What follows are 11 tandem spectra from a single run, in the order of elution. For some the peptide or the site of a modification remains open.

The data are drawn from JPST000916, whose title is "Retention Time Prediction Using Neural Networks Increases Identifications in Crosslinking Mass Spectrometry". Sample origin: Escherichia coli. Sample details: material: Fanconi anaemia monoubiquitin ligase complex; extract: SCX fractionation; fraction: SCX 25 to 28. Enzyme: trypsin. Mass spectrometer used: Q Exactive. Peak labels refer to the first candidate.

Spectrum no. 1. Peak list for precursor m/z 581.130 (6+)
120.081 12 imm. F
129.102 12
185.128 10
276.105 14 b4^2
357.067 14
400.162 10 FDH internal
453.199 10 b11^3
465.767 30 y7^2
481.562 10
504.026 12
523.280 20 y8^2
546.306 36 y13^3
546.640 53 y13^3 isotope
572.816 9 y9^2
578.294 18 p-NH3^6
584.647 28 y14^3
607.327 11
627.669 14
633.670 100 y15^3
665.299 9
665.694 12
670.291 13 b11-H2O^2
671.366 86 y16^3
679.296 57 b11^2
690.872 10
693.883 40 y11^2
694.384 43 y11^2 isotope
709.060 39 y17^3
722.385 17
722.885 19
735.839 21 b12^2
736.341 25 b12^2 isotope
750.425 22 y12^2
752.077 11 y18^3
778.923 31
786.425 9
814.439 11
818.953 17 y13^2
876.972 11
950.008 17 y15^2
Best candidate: M(+15.99)HEHATKFETEIIFDHINKVDLQNRPFR 90%

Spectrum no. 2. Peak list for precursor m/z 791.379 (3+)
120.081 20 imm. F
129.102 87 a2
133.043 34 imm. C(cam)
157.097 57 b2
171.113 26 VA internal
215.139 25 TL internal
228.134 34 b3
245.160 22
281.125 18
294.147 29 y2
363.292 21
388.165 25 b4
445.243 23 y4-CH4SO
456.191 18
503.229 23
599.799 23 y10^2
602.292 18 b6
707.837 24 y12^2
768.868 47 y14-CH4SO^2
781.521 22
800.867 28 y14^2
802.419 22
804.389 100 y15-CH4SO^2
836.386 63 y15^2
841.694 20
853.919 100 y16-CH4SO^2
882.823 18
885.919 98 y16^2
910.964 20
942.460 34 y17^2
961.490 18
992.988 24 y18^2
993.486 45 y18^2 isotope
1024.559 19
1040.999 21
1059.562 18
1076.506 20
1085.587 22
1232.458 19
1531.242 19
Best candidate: VGAC(+57.02)TLVAADSETVDRAFSQM(+15.99)K 90%

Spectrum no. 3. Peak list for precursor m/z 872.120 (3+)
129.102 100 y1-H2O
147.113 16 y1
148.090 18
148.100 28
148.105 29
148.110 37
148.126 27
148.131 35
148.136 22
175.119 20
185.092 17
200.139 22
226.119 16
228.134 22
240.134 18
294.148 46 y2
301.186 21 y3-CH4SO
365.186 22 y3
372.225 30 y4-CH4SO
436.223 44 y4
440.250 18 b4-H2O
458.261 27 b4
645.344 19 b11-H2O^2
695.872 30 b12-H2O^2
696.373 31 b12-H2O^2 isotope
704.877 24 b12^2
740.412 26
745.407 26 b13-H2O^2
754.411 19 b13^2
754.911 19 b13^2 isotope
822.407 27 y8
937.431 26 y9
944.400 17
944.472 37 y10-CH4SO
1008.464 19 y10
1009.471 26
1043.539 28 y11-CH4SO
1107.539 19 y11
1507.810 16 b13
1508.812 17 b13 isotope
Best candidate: TDKLTSLRQYTTVVADTGDIAAM(+15.99)K 90%

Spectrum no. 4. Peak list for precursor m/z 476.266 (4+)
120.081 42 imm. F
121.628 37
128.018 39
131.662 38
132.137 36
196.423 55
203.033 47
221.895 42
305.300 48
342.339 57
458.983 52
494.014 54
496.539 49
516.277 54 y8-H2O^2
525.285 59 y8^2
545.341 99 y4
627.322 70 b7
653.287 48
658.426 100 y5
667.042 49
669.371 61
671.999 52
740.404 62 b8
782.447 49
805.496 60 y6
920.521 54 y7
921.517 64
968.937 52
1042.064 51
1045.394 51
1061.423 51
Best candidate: AGSRGPTLLEDFILREK 90%

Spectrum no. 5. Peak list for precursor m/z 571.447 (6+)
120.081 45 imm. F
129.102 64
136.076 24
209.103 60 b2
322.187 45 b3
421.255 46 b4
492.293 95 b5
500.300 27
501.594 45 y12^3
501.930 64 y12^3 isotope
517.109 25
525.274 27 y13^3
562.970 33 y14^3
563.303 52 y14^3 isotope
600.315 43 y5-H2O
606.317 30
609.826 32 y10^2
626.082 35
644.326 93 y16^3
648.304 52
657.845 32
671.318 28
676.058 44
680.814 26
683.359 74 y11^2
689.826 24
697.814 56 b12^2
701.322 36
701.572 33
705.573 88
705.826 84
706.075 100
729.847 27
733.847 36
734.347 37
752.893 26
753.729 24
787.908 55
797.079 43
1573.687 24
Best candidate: HAIVAITEHM(+15.99)C(+57.02)DVDELAHFIEKETGRETR 90%

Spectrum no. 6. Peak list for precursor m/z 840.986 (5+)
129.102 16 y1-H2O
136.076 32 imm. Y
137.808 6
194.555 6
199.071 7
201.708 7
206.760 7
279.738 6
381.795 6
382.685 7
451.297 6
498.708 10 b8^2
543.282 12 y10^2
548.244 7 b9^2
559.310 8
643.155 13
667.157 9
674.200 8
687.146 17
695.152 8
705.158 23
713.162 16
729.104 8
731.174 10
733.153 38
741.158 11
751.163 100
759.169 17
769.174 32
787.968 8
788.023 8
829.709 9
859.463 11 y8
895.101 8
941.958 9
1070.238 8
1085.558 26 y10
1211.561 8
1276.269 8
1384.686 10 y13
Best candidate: M(+15.99)YGEKQENVYYYITTLNENYHM(+15.99)PAMPEGAEEGIRK 55%

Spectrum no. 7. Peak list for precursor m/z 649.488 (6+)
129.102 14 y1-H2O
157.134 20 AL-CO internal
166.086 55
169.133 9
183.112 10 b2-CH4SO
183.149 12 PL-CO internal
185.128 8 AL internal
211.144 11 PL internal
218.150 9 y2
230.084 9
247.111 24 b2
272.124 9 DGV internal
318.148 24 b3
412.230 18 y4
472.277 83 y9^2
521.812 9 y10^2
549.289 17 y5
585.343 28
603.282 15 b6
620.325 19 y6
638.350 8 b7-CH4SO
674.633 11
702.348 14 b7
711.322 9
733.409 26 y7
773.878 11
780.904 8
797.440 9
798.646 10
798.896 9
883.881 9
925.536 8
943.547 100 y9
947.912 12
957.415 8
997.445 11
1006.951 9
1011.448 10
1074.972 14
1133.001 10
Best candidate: VM(+15.99)ALDGVVQTTERDEFIYHEMMTHVPLLAHGHAK 90%

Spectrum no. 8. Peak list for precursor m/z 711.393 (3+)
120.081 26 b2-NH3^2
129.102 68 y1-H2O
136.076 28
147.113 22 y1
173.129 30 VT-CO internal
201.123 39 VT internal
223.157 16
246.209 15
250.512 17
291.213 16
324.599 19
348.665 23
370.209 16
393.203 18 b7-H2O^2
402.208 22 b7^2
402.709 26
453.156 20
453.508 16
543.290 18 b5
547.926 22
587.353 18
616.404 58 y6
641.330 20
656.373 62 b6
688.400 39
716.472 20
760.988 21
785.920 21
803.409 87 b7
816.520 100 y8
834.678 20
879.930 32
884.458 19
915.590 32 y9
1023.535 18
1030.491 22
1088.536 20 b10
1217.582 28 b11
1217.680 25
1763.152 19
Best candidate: RVGETLM(+15.99)IGDEVTVTVLGVK 90%

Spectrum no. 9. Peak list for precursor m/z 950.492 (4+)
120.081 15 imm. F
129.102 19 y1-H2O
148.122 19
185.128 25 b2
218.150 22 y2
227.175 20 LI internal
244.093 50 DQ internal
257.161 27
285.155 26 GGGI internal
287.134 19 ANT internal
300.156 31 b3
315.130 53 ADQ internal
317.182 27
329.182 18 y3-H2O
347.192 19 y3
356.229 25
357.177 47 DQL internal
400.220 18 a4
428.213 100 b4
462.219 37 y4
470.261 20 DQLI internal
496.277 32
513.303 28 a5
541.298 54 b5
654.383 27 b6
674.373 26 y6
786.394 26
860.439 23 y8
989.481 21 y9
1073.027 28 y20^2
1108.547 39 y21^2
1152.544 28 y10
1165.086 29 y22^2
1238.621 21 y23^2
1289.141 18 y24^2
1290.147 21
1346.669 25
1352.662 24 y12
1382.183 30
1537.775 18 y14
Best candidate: IADQLIVGGGIANTFIAAQGHDVGKSLYEADLVDEAK 99%

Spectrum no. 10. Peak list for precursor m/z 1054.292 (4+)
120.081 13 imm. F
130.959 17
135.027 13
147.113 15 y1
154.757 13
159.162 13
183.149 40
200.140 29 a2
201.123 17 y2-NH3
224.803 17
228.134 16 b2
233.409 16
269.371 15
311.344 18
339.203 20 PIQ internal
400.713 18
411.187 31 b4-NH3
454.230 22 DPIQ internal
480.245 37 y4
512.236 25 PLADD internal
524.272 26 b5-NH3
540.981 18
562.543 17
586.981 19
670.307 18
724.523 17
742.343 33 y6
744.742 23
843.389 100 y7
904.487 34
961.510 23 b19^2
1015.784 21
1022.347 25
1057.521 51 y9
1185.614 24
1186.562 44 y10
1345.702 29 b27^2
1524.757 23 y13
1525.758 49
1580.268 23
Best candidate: QVEALVEASKEEVKAAAAPVTGPLADDPIQETITFDDFAK 90%

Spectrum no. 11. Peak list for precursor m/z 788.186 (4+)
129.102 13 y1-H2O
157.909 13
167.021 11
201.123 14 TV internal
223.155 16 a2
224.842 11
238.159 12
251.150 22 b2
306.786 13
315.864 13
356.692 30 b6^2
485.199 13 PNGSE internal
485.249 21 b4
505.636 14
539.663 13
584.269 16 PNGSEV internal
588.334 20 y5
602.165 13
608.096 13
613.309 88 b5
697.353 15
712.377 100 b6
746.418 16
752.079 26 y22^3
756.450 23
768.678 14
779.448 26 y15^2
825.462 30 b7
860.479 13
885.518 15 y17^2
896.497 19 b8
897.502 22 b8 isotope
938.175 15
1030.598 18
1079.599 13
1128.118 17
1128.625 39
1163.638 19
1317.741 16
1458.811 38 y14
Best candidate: HIYAQVIAPNGSEVLVAASTVEKAIAEQLK 90%